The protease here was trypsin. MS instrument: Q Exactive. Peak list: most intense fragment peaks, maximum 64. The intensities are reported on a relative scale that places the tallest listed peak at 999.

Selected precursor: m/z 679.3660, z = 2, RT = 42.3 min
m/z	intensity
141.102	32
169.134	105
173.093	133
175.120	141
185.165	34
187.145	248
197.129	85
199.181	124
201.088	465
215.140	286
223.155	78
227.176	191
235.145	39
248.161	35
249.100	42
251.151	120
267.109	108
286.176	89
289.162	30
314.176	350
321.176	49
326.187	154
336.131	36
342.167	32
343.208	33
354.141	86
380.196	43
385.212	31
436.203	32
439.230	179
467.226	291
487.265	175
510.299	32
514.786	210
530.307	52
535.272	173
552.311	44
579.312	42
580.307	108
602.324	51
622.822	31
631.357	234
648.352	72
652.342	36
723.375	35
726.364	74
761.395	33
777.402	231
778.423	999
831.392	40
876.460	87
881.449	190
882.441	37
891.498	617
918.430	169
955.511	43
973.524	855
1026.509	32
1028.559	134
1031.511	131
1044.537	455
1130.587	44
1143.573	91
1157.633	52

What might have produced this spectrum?
AEIAPVEISAETK [0.99]

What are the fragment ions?
173.093,a2
201.088,b2
248.161,y2
286.176,a3
314.176,b3
380.196,y7-H2O^2
385.212,b4
487.265,y9^2
535.272,y5
648.352,y6
777.402,y7
876.460,y8
955.511,y9-H2O
973.524,y9
1044.537,y10
1157.633,y11
Apparently also in the isolation window: ISEHIFTQLNR [z=2] - y1 175.120, y2 289.162, b4 467.226, y4 530.307, b5 580.307, y5 631.357, y6 778.423, y8 1028.559